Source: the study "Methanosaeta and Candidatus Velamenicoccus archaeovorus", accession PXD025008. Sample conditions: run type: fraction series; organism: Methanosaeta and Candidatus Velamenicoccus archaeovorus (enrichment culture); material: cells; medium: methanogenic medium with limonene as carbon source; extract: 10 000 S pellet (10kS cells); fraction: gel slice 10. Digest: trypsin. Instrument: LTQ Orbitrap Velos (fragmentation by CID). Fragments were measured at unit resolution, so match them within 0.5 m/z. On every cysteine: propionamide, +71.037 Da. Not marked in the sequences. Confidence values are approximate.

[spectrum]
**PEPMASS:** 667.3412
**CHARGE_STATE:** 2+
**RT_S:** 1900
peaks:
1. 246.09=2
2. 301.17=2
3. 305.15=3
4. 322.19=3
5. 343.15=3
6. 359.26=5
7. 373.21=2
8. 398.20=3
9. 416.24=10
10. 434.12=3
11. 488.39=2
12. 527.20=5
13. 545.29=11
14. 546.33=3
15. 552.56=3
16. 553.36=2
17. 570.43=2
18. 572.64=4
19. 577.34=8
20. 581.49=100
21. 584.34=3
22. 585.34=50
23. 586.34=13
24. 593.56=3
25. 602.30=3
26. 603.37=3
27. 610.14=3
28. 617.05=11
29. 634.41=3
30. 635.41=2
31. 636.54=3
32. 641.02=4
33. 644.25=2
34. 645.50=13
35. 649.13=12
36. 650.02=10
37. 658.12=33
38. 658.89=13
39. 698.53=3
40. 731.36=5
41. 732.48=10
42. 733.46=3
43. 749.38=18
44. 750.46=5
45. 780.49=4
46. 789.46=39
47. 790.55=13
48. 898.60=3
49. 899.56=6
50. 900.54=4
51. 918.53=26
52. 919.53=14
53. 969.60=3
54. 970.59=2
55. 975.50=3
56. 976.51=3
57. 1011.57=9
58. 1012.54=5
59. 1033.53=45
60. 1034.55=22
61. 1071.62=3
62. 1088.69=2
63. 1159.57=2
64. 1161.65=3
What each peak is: y2 at 246.09, y3 at 359.26, y4 at 488.39, y5 at 585.34, y6 at 732.48, y7 at 789.46, y8 at 918.53, y9 at 1033.53, y10 at 1161.65, y10^2 at 581.49, y11^2 at 617.05, b3 at 301.17, b4 at 416.24, b5 at 545.29, b6 at 602.30, b7 at 749.38, b9 at 975.50, b10 at 1088.69, b11 at 1159.57, b4-H2O at 398.20, b5-H2O at 527.20, b6-H2O at 584.34, b7-H2O at 731.36, b10-NH3 at 1071.62, precursor-H2O^2 at 658.12, b5 13C at 546.33, y5 13C at 586.34, y6 13C at 733.46, b7 13C at 750.46, y7 13C at 790.55, y8 13C at 919.53, y9 13C at 1034.55
Leading candidate: TAKDEGFPEIAR
Estimated confidence: 0.99
Error: +0.4 ppm
Observed mass: 1332.668 Da